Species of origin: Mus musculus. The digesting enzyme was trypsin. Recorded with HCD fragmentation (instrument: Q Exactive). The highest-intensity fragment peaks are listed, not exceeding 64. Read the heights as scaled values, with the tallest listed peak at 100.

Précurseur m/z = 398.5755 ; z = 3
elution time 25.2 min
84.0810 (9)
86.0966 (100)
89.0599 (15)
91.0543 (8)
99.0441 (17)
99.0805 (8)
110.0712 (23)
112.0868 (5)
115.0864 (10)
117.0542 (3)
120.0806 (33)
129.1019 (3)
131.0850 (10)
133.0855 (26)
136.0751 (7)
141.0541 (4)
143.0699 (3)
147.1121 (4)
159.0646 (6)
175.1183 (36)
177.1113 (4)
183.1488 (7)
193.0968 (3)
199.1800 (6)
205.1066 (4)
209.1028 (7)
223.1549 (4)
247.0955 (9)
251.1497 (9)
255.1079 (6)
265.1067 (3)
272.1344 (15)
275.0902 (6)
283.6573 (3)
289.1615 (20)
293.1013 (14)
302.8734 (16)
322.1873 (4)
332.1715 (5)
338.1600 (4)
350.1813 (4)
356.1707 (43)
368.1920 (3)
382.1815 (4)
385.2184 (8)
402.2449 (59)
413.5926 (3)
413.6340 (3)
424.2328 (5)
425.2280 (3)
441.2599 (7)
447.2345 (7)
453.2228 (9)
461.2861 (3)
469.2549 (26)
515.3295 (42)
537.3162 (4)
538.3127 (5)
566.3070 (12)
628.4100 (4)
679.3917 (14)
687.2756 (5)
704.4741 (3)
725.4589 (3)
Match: FAHLPLLLNR
Certainty: confident
Alternative assignments: none in contention
Mods: none
Formula: C57H92N16O12
Theoretical neutral mass: 1192.7081 Da
Source protein: Nondiscriminating glutamyl-tRNA synthetase EARS2, mitochondrial (Ears2, Q9CXJ1)
Location: 271-280
Protein's organism: Mus musculus
Neutral mass: 1192.705 Da
Residues the ladder does not order: F1-H3
Identified fragments: {"86.10": "immonium L/I", "402.24": "y3", "356.17": "b3", "515.33": "y4", "175.12": "y1", "120.08": "immonium F", "469.25": "b4", "110.07": "immonium H", "289.16": "y2", "272.13": "y2-NH3", "679.39": "b6", "566.31": "b5", "251.15": "HL internal", "385.22": "y3-NH3", "441.26": "a4", "209.10": "AH internal", "538.31": "a5", "112.09": "immonium R-NH3", "338.16": "b3-H2O", "322.19": "AHL internal", "628.41": "y5", "223.15": "HL-CO internal", "725.46": "y6", "283.66": "b5^2", "461.29": "HLPL internal"}